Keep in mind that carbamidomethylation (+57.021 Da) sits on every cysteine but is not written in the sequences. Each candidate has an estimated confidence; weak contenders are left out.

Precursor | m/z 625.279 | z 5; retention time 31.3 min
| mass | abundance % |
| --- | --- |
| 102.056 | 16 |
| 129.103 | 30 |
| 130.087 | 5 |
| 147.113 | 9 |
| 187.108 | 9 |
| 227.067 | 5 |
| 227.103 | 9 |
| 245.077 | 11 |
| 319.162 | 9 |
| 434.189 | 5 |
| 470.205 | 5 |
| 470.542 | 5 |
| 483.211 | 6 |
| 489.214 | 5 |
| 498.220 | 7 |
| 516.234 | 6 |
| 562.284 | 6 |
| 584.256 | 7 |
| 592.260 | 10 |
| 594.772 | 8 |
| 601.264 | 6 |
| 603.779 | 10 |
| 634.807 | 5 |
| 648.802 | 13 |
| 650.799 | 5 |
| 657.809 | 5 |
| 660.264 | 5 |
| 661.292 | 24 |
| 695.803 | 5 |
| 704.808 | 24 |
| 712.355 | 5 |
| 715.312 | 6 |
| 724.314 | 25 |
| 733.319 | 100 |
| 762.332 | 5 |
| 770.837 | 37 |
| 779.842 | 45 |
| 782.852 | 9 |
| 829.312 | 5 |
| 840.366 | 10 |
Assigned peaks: 147.113 y(1) +K, 319.162 y(3) +GD, 434.189 y(4) +D, 562.284 y(5) +K, 603.779 y(10)++, 661.292 y(11)++ +D, 704.808 y(12)++ +S, 470.205 y(12)+++, 733.319 y(13)++ +G, 489.214 y(13)+++, 782.852 y(14)++ +V, 840.366 y(15)++ +D, 516.234 b(4), 601.264 b(10)++, 657.809 b(11)++ +I, 779.842 b(13)++ +ED, 129.103 y(1)-H2O, 130.087 y(1)-NH3, 594.772 y(10)-H2O++, 695.803 y(12)-H2O++, 724.314 y(13)-H2O++, 498.220 b(4)-H2O, 592.260 b(10)-H2O++, 648.802 b(11)-H2O++, 770.837 b(13)-H2O++, 102.056 a(1), 227.067 int ED-H2O, 227.103 int PE, 245.077 int ED, 584.256 int PEIED, 470.542 y(12)+++ isotope
Match: EEKESEDKPEIEDVGSDEEEEKKDGDK [very high, 99%]
Modifications: none
Formula: C126H200N32O60
Calculated mass: 3121.3583 Da
From protein: Heat shock protein HSP 90-alpha (HSP90AA1, P07900)
Residues: 248-274
Precursor neutral mass: 3121.359 Da
Stretches of unproven order: E1-E4, S5-E10, E18-K22, G25-D26

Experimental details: Organism of origin: Homo sapiens. Sample details: material: bladder tissue; method: LC-MS/MS, Q Exactive HF. Proteolysis was carried out with trypsin. Precursor fragmentation: HCD.